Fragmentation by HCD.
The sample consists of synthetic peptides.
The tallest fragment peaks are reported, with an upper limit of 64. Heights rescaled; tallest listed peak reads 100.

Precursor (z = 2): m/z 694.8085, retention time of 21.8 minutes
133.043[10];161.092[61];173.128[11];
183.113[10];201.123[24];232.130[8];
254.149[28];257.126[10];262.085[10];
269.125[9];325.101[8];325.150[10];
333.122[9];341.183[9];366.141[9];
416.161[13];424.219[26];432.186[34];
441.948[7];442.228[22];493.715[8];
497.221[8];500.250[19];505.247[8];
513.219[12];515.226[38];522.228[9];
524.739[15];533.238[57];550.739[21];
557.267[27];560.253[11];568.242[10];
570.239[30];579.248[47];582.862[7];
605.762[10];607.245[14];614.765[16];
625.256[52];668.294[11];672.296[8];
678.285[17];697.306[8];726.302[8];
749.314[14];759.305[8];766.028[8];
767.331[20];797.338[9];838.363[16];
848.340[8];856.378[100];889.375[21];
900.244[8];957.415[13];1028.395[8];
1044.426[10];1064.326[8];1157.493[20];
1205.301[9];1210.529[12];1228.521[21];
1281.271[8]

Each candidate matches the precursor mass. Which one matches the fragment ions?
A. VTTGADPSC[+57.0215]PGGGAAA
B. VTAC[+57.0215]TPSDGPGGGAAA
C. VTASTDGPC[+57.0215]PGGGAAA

Best fit: B

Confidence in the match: 99%
Peak identities:
m/z 133.043: imm(C(cam))
m/z 161.092: y2
m/z 173.128: a2
m/z 183.113: b2-H2O
m/z 201.123: b2
m/z 232.130: y3
m/z 254.149: b3-H2O
m/z 257.126: int GGAA
m/z 262.085: int C[+57.0215]T
m/z 269.125: int GPGG
m/z 333.122: int TAC[+57.0215]
m/z 432.186: b4
m/z 500.250: y7
m/z 505.247: a5
m/z 515.226: b5-H2O
m/z 533.238: b5
m/z 557.267: y8
m/z 672.296: y9
m/z 838.363: y11-H2O
m/z 856.378: y11
m/z 889.375: b9
m/z 957.415: y12
m/z 1157.493: b13
m/z 1210.529: b14-H2O
m/z 1228.521: b14